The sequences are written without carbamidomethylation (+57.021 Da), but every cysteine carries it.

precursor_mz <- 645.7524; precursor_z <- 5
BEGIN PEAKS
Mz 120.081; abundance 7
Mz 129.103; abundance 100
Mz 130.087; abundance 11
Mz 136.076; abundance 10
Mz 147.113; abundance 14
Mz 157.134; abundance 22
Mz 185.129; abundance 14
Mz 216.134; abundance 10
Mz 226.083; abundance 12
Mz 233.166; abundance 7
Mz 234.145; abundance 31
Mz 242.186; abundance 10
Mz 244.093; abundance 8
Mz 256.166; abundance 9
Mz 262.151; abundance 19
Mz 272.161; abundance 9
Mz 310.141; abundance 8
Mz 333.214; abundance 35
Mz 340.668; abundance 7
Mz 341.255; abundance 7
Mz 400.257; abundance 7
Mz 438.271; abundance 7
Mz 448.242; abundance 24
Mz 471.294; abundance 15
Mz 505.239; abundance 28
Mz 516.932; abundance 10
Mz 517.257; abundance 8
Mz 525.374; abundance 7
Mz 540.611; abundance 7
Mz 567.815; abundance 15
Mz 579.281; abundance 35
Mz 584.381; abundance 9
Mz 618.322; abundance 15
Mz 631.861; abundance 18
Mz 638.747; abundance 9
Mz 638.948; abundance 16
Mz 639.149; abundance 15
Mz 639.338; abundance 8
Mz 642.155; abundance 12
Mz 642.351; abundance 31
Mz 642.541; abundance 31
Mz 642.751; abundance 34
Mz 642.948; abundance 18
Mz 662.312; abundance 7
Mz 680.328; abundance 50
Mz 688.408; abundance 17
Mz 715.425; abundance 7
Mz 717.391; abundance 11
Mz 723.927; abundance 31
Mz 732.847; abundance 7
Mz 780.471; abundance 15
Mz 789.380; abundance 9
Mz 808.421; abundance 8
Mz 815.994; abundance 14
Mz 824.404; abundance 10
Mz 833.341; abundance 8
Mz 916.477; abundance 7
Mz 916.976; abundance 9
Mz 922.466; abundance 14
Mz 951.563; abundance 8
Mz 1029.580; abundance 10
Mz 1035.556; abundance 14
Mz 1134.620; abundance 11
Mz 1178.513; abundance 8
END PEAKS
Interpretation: QDYKEGEMTLKSALALAIKVLNKTMDVSK
Probability: 99%
PTMs: none
Formula: C141H242N36O45S2
Theoretical neutral mass: 3223.7196 Da
Precursor mass error: +1.9 ppm
Intensity explained: 70%
Backbone bonds with an ion: 17 of 28
Protein match: Proteasome subunit alpha type-4 (PSMA4, P25789)
Location: 177-205
Protein's organism: Homo sapiens
Stretches of unproven order: Q1-D2, Y3-K11, S12-L14
Assigned peaks:
BEGIN PEAKS
Mz 120.081; abundance 7; id unassigned
Mz 129.103; abundance 100; id y1-H2O+
Mz 130.087; abundance 11; id y1-NH3+
Mz 136.076; abundance 10; id immonium Y
Mz 147.113; abundance 14; id y1+
Mz 157.134; abundance 22; id AL-CO internal
Mz 185.129; abundance 14; id AL internal
Mz 216.134; abundance 10; id y2-H2O+
Mz 226.083; abundance 12; id b2-H2O+
Mz 233.166; abundance 7; id unassigned
Mz 234.145; abundance 31; id y2+
Mz 242.186; abundance 10; id LK internal
Mz 244.093; abundance 8; id b2+
Mz 256.166; abundance 9; id ALA internal
Mz 262.151; abundance 19; id unassigned
Mz 272.161; abundance 9; id SAL internal
Mz 310.141; abundance 8; id unassigned
Mz 333.214; abundance 35; id y3+
Mz 340.668; abundance 7; id y6++
Mz 341.255; abundance 7; id IKV internal
Mz 400.257; abundance 7; id LKSA internal
Mz 438.271; abundance 7; id unassigned
Mz 448.242; abundance 24; id y4+
Mz 471.294; abundance 15; id unassigned
Mz 505.239; abundance 28; id unassigned
Mz 516.932; abundance 10; id unassigned
Mz 517.257; abundance 8; id unassigned
Mz 525.374; abundance 7; id unassigned
Mz 540.611; abundance 7; id unassigned
Mz 567.815; abundance 15; id y10++
Mz 579.281; abundance 35; id y5+
Mz 584.381; abundance 9; id unassigned
Mz 618.322; abundance 15; id unassigned
Mz 631.861; abundance 18; id y11++
Mz 638.747; abundance 9; id unassigned
Mz 638.948; abundance 16; id unassigned
Mz 639.149; abundance 15; id unassigned
Mz 639.338; abundance 8; id unassigned
Mz 642.155; abundance 12; id parent-H2O^5
Mz 642.351; abundance 31; id parent-NH3^5
Mz 642.541; abundance 31; id unassigned
Mz 642.751; abundance 34; id unassigned
Mz 642.948; abundance 18; id unassigned
Mz 662.312; abundance 7; id b11++
Mz 680.328; abundance 50; id y6+
Mz 688.408; abundance 17; id y12++
Mz 715.425; abundance 7; id unassigned
Mz 717.391; abundance 11; id unassigned
Mz 723.927; abundance 31; id y13++
Mz 732.847; abundance 7; id b13-NH3++
Mz 780.471; abundance 15; id y14++
Mz 789.380; abundance 9; id b14-NH3++
Mz 808.421; abundance 8; id y7+
Mz 815.994; abundance 14; id y15++
Mz 824.404; abundance 10; id b15-H2O++
Mz 833.341; abundance 8; id b7-NH3+
Mz 916.477; abundance 7; id b17-H2O++
Mz 916.976; abundance 9; id b17-H2O++ isotope
Mz 922.466; abundance 14; id y8+
Mz 951.563; abundance 8; id y18++
Mz 1029.580; abundance 10; id unassigned
Mz 1035.556; abundance 14; id y9+
Mz 1134.620; abundance 11; id y10+
Mz 1178.513; abundance 8; id b10-NH3+
END PEAKS

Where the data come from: Species: Homo sapiens. Peptides were produced with trypsin as the protease. The technique used to fragment the peptides was HCD.